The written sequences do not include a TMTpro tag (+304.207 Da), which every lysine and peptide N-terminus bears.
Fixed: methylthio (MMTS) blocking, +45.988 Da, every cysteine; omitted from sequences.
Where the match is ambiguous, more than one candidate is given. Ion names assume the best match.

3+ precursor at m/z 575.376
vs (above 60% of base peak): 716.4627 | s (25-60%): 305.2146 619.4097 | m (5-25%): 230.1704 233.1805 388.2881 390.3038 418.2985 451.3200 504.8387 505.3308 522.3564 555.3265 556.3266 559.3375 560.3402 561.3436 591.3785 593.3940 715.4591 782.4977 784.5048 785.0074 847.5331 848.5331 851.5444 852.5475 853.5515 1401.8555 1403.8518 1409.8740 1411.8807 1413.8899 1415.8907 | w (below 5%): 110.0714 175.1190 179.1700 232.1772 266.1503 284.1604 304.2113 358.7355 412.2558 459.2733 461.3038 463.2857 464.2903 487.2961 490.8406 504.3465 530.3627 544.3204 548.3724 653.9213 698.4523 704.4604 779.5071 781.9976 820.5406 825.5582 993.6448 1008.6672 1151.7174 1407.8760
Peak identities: 451.3200 -> y1, 522.3564 -> y2, 619.4097 -> y3, 716.4627 -> y4, 358.7355 -> y4²⁺, 653.9213 -> y7²⁺, 418.2985 -> b1, 505.3308 -> b2, 1008.6672 -> b4, 504.8387 -> b4²⁺, 504.3465 -> y2-H2O, 698.4523 -> y4-H2O, 390.3038 -> a1, 548.3724 -> a3, 266.1503 -> internal PPA, 530.3627 -> internal KP, 591.3785 -> internal SAK, 305.2146 -> cleaved tag
Leading candidate: LSAKPPAK
Confidence in the match: 99%
Other candidates: n/a
Calculated mass: 1723.1178 Da
Bond coverage: 6 of 7
Protein: Non-histone chromosomal protein HMG-14 (HMGN1, P05114)
Protein's organism: Homo sapiens
Precursor neutral mass: 1723.106 Da
Order not shown by the fragments: A3-K4

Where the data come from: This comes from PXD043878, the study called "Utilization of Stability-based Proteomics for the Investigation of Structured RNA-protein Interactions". The sample derives from Homo sapiens. Sample details: strain: LNCaP; material: nuclear lysate. Proteins were proteolysed with trypsin. Spectra were acquired by HCD fragmentation; the instrument was Orbitrap Exploris 480.